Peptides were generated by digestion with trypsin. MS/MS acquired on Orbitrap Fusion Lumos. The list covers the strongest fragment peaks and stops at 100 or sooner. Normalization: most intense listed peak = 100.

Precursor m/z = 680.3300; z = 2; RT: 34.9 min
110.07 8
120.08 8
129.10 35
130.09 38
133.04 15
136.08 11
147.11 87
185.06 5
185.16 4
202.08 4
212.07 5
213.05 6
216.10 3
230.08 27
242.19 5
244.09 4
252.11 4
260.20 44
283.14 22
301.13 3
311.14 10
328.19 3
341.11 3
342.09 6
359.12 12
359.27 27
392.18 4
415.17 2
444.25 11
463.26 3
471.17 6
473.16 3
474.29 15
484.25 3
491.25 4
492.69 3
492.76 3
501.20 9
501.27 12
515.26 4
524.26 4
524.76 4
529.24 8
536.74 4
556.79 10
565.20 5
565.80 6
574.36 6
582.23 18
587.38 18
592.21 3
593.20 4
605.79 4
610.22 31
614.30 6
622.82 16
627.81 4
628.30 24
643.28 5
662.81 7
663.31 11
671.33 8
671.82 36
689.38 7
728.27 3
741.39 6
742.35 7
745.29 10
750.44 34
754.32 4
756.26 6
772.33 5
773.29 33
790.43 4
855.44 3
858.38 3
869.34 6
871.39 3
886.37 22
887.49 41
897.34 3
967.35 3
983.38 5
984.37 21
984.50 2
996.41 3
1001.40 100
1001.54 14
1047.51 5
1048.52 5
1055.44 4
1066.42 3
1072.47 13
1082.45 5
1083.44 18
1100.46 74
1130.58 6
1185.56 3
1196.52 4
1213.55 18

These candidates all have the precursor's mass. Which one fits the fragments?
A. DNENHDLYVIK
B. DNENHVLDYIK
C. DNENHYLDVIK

Option C, DNENHYLDVIK. A count of matched b and y ions gives 19 for A, 16 for B and 23 for C.

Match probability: 0.99
Identified fragments:
110.07,immonium H
129.10,y1-H2O
130.09,y1-NH3
136.08,immonium Y
147.11,y1
202.08,a2
212.07,b2-H2O
213.05,b2-NH3
216.10,internal NE-CO
230.08,b2
242.19,y2-H2O
244.09,internal NE
252.11,internal NH
260.20,y2
301.13,internal HY
328.19,internal LDV
341.11,b3-H2O
342.09,b3-NH3
359.12,b3
359.27,y3
392.18,internal YLD
415.17,internal NHY
444.25,y7++
473.16,b4
474.29,y4
491.25,internal YLDV
492.69,b8-NH3++
492.76,y8-NH3++
501.20,b8++
501.27,y8++
529.24,internal HYLD
556.79,y9-H2O++
565.80,y9++
582.23,a5
587.38,y5
592.21,b5-H2O
593.20,b5-NH3
610.22,b5
614.30,y10-NH3++
622.82,y10++
671.33,prec-H2O++
671.82,prec-NH3++
745.29,a6
750.44,y6
756.26,b6-NH3
773.29,b6
858.38,a7
869.34,b7-NH3
886.37,b7
887.49,y7
983.38,b8-H2O
984.37,b8-NH3
1001.40,b8
1001.54,y8
1072.47,a9
1082.45,b9-H2O
1083.44,b9-NH3
1100.46,b9
1130.58,y9
1185.56,a10
1196.52,b10-NH3
1213.55,b10
Another precursor seems to contribute: FYC(cam)PTDNITVK, charge 2, m/z 679.32; its peaks: b2 311.14, b3 471.17, y5 574.36, y6 689.38, y7 790.43, y9 1047.51